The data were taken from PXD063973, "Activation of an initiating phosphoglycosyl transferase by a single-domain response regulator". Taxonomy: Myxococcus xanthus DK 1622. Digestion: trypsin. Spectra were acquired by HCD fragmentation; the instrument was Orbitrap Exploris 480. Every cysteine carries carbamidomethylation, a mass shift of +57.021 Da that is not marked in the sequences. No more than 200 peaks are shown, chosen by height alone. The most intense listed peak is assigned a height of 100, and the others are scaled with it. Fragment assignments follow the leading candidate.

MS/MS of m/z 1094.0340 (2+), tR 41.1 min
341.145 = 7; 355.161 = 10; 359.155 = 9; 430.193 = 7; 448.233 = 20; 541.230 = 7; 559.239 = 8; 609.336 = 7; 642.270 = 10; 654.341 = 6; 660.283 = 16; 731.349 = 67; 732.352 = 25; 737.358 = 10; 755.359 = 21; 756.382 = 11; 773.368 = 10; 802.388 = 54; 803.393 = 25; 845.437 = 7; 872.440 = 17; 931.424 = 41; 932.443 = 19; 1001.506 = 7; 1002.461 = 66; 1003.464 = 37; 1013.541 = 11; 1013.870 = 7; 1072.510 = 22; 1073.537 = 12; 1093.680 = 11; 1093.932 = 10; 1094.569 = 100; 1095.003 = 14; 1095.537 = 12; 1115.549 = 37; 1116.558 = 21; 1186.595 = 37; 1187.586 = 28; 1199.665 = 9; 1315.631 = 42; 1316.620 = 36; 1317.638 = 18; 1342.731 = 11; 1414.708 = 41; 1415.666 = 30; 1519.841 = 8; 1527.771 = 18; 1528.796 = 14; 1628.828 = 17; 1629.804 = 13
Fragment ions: y3 = 448.233; y6 = 731.349; y7 = 802.388; y8 = 931.424; y9 = 1002.461; y10 = 1115.549; y11 = 1186.595; y12 = 1315.631; y13 = 1414.708; y14 = 1527.771; y15 = 1628.828; b4 = 359.155; b5 = 430.193; b6 = 559.239; b7 = 660.283; b8 = 773.368; b9 = 872.440; b11 = 1072.510; b4-H2O = 341.145; b6-H2O = 541.230; b7-H2O = 642.270; b8-H2O = 755.359; internal-APAD = 355.161; y6+i = 732.352; y7+i = 803.393; y9+i = 1003.464; y10+i = 1116.558
Proposed peptide: SAEAAETLVEALAEAPADWSR
Match probability: 0.99
Mods: none
Calculated monoisotopic mass: 2186.0491 Da
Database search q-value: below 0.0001
Neutral mass: 2186.053 Da
Order not shown by the fragments: S1-A4, P16-D18, W19-R21